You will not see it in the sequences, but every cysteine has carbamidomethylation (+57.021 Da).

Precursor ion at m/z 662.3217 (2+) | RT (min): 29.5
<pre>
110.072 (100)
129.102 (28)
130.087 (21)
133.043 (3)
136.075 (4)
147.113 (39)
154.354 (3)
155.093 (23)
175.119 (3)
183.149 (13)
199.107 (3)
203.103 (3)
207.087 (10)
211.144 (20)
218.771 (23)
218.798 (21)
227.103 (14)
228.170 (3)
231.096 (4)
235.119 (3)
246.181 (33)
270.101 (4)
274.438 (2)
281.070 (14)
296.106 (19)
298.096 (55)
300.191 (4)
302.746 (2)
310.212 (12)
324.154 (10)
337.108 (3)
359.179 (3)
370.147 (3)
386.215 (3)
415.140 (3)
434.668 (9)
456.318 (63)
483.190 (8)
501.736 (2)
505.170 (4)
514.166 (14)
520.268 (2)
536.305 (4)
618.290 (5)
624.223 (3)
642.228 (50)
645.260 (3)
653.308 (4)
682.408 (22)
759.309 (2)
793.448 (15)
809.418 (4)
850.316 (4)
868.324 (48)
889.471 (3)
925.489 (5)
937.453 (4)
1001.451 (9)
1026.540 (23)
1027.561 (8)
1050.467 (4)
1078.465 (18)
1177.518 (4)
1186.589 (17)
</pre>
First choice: HCTDQPEPLVK - 99%
PTMs: only the fixed ones
Formula: C56H90N16O19S
Precursor mass error: -0.0 ppm
Matched intensity: 78%
Bonds covered: 10 of 10
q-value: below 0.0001
Protein: Atypical protein kinase C (aPKC, A1Z9X0)
Residues: 194-204
Protein's organism: Drosophila melanogaster
Neutral mass: 1322.629 Da
Order taken from the database: none
Ions assigned:
110.072: immonium H
456.318: y4
298.096: b2
642.228: b5
868.324: b7
147.113: y1
246.181: y2
129.102: y1-H2O
1026.540: y9
682.408: y6
130.087: y1-NH3
211.144: PL internal
1078.465: b9
1186.589: y10
793.448: y7-NH3
227.103: PE internal
514.166: b4
183.149: PL-CO internal
310.212: PLV internal
324.154: PEP internal
434.668: b7++
483.190: b8++
925.489: y8
653.308: precursor-H2O++
1177.518: b10
270.101: a2
536.305: PEPLV internal
505.170: CTDQ internal
850.316: b7-H2O
1050.467: a9
228.170: y2-H2O
370.147: b6++
624.223: b5-H2O
133.043: immonium C(cam)
199.107: PE-CO internal

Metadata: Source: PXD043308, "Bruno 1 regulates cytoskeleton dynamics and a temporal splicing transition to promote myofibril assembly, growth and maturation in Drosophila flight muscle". The sample derives from Drosophila melanogaster. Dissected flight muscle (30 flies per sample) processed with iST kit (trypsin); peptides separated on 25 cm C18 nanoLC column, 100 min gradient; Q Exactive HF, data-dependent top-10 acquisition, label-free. The sample: material: flight muscle. Enzymatic digestion was performed using trypsin. The spectra come from Q Exactive HF, and fragmentation was by HCD.